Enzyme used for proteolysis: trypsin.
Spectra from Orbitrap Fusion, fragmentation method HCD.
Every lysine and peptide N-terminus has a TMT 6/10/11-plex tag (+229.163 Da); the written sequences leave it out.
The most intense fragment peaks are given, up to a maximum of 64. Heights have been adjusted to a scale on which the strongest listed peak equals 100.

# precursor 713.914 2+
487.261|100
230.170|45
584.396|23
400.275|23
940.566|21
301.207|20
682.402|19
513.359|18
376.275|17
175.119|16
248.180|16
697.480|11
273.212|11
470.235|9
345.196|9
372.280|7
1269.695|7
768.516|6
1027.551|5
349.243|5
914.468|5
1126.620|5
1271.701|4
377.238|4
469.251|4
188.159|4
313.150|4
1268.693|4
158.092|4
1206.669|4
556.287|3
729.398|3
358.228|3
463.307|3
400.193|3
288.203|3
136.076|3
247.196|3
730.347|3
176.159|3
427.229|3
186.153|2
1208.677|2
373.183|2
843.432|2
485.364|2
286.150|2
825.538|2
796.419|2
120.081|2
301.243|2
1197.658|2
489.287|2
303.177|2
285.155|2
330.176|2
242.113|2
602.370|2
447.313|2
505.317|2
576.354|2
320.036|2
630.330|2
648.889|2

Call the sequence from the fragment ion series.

Since the precursor at m/z 713.914 has charge 2+, its neutral mass is 1425.813 Da.

y ladder, read from the C-terminal end, beginning with water plus a proton (19.018):
y1 175.119: +156.101 = R
y 303.177: +128.058 = a gap that fits Q, or A + G (order open)
y 487.261: +184.084 = a gap that fits P + S (order open)
y 730.347: +243.086 = a gap that fits D + Q, or E + N, or G + W (order open)
y 843.432: +113.085 = L/I
y 914.468: +71.036 = A
y 1027.551: +113.083 = L/I
y 1126.620: +99.069 = V
Gap from the last y ion to MH+: 300.20 = A with the terminal +229.16

b ladder (N-terminus first), start = proton (1.007):
b1 301.207: +300.200 = A with the terminal +229.16
b2 400.275: +99.068 = V
b3 513.359: +113.084 = L/I
b4 584.396: +71.037 = A
b5 697.480: +113.084 = L/I
b6 768.516: +71.036 = A
b7 825.538: +57.022 = G
b8 940.566: +115.028 = D

These steps get as far as AVLALAGD<184.084><128.058>R, leaving the gaps open. L is written for L/I.

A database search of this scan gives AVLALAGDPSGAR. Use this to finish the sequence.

184.084: PS, 184.085 by calculation
128.058: GA, 128.059 by calculation
Whole peptide: calculated 1425.814 Da, measured 1425.813.

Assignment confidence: near certain, 99%
Marked peaks:
  158.092 y1-NH3
  175.119 y1
  230.170 tag ion
  242.113 internal-PSG
  273.212 a1
  286.150 y3-NH3
  301.207 b1
  303.177 y3
  313.150 internal-PSGA
  372.280 a2
  373.183 y4-NH3
  400.275 b2
  469.251 y5-H2O
  470.235 y5-NH3
  485.364 a3
  487.261 y5
  513.359 b3
  584.396 b4
  697.480 b5
  730.347 y8
  768.516 b6
  825.538 b7
  843.432 y9
  914.468 y10
  940.566 b8
  1027.551 y11
  1126.620 y12